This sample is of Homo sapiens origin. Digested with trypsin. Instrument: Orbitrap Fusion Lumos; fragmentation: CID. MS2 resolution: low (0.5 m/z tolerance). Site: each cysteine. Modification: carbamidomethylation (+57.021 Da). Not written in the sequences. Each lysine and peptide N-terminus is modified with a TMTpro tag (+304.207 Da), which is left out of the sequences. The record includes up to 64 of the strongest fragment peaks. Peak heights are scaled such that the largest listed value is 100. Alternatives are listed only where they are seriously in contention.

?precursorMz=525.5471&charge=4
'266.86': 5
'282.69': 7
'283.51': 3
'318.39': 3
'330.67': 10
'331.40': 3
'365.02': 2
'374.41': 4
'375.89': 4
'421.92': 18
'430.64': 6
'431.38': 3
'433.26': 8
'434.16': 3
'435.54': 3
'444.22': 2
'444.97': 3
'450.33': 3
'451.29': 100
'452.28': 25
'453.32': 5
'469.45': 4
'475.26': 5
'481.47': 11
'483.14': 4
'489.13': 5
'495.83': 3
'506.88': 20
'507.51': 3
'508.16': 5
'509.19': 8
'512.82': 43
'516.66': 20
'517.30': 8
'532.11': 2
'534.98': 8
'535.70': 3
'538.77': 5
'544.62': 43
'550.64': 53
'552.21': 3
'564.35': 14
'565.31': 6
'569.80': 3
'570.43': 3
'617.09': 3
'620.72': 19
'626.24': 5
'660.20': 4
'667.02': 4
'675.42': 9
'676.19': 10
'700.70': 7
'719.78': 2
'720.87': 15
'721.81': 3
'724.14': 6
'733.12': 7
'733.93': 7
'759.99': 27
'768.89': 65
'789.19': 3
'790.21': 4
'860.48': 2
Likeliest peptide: QVQSLTCEVDALK 99%
Modified residues: only the fixed ones
Elemental formula: C78[13C]14H157N19[15N]4O29S
Calculated monoisotopic mass: 2098.1589 Da
Mass error: +0.2 ppm
Bond coverage: 6 of 12
Protein: Vimentin (VIM, P08670)
Location: 322-334
Observed mass: 2098.159 Da
Residues whose order the peaks leave open: Q1-Q3, S4-L5, C7-V9, D10-A11
Interpreted peaks:
| m/z | ion |
|---|---|
| 451.29 | y1 |
| 452.28 | y1 M+1 |
| 620.72 | y8++ |
| 720.87 | y10++ |
| 564.35 | y2 |
| 481.47 | b6++ |
| 330.67 | b3++ |
| 675.42 | b9++ |
| 565.31 | y2 M+1 |
| 860.48 | b5 |